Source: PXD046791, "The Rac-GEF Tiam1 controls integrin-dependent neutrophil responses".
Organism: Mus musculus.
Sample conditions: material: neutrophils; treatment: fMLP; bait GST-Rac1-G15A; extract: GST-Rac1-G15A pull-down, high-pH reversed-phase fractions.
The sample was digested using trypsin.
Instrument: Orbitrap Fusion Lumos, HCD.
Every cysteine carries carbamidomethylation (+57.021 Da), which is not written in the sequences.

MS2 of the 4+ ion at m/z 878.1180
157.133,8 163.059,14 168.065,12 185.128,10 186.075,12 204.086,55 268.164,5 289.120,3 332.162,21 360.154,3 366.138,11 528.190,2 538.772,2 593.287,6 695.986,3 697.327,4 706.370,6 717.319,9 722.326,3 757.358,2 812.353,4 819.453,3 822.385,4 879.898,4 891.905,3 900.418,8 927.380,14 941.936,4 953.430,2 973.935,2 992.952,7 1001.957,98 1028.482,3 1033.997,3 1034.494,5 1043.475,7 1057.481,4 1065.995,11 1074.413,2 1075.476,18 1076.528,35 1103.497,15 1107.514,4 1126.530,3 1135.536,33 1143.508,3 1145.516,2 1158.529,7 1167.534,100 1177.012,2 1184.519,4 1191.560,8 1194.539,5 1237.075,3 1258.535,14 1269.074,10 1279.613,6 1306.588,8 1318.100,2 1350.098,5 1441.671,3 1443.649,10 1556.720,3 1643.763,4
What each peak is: y(15)^2 = 900.418; y(16)^2 +M[Oxidation] = 973.935; b(2) +AL = 185.128; b(3) +M[Oxidation] = 332.162; b(9) = 1028.482; b(10) +D = 1143.508; b(11) +D = 1258.535; y(15)-NH3^2 = 891.905; y(16)-CH4SO^2 = 941.936; b(3)-CH4SO = 268.164; b(11)-CH4SO = 1194.539; a(2) = 157.133; HexNAc-2H2O = 168.065; HexNAc-H2O = 186.075; HexNAc = 204.086; HexHexNAc = 366.138; Hex2HexNAc = 528.190; Y0^2 = 1065.995; Y1^2 = 1167.534; Y2^2 = 1269.074; Y3^2 = 1350.098; internal PFD = 360.154; internal PFDSLH = 697.327
First choice: ALM[Oxidation]PFDSLHDDPCLLTN[Glycan:HexNAc2Hex6]R
ID confidence: good, 90%
Other possibilities: n/a
Monoisotopic mass: 3508.4631 Da | Error: -5.8 ppm | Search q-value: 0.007 | Protein's organism: Mus musculus | Residues the ladder does not order: A1-L2, P4-H9, P12-R18